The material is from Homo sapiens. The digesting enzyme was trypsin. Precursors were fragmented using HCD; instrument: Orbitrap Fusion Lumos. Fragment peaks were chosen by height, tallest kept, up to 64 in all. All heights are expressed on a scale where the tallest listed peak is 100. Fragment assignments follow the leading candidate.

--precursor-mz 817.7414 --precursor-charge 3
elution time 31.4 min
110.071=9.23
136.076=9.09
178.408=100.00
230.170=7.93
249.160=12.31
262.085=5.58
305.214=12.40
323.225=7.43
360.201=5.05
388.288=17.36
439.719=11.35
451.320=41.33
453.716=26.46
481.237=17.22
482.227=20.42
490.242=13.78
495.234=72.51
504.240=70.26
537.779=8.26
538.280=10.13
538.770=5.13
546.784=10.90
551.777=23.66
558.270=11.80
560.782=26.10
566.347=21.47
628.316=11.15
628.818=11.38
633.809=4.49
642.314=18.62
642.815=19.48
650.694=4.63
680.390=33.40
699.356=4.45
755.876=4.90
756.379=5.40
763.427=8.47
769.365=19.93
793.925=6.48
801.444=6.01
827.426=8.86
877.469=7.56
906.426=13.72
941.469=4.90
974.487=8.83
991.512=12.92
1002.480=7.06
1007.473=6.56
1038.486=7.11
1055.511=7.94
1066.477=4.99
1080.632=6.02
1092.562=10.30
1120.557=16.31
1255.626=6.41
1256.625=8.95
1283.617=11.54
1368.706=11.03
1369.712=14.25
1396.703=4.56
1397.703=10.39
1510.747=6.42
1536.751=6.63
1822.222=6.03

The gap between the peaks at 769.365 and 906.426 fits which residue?
The gap is 137.061, which matches histidine (H), residue mass 137.059.

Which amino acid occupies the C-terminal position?
Lysine, K.

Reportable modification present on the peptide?
Reportable modification: yes; acetylation on the N-terminus, oxidation on M14 and a TMTpro tag on K17.

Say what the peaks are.
b(8)-H2O²⁺ 495.234
b(8)²⁺ 504.240
y(1) 451.320
y(3) 680.390
b(7)²⁺ 453.716
b(9)²⁺ 560.782
b(9)-H2O²⁺ 551.777
y(2) 566.347
b(6) 769.365
b(10)²⁺+i 642.815
b(10)²⁺ 642.314
b(9) 1120.557
a(11)+i 1369.712
b(7) 906.426
y(6)-CH4SO 991.512
cleaved tag 305.214
b(4) 558.270
b(10) 1283.617
a(11) 1368.706
a(9) 1092.562
imm H 110.071
imm Y 136.076
a(10)+i 1256.625
y(4) 827.426
y(4)-CH4SO 763.427
y(6) 1055.511
y(5)-CH4SO 877.469
y(6)-NH3 1038.486
b(8) 1007.473
b(12) 1510.747
a(10) 1255.626
internal-NM(ox) 262.085
b(12)²⁺+i 756.379
b(12)²⁺ 755.876
y(5) 941.469
b(11) 1396.703

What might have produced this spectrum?
1. (ac)-MDIRPNHTIYINNM(ox)NDK(tmtpro) - very strong, 99%

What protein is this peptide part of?
U2 small nuclear ribonucleoprotein B'' (SNRPB2, P08579), residues 1 to 17.

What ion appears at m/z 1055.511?
Peak at m/z 1055.511, assigned y(6): the last 6 residues (NNMNDK), charge 1+.